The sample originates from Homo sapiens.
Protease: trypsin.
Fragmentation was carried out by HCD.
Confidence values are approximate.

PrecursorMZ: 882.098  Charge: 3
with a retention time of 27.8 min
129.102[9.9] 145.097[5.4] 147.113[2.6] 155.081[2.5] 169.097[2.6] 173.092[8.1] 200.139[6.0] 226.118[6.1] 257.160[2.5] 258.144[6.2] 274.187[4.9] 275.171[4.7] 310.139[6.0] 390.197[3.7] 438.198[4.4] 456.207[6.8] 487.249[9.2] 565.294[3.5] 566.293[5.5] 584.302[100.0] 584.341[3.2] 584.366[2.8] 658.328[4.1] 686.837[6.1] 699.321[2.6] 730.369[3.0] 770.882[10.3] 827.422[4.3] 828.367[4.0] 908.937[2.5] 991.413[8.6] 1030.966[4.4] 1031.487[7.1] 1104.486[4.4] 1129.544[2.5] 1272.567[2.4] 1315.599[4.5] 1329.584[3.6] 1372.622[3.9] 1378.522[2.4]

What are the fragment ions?
y1 +K 147.113, y2 +Q 275.171, y3 +D 390.197, y4 +P 487.249, y5 +P 584.302, y7 +ED 828.367, b2 +TA 173.092, b7 730.369, b11++ 565.294, b13++ +GE 658.328, b14++ +G 686.837, b16++ +PA 770.882, b17++ +L 827.422, y1-H2O 129.102, y2-H2O 257.160, y2-NH3 258.144, y5-H2O 566.293, b2-H2O 155.081, b3-H2O 226.118, a2 145.097, int. PA 169.097, int. AK 200.139, int. DPP 310.139, int. PPDQ 438.198

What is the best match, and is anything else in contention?
TAAKKN[Deamidated]DKEAAGEGPALYEDPPDQK
P(correct): 0.99

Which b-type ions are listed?
b2, b7, b11, b13, b14, b16 and b17.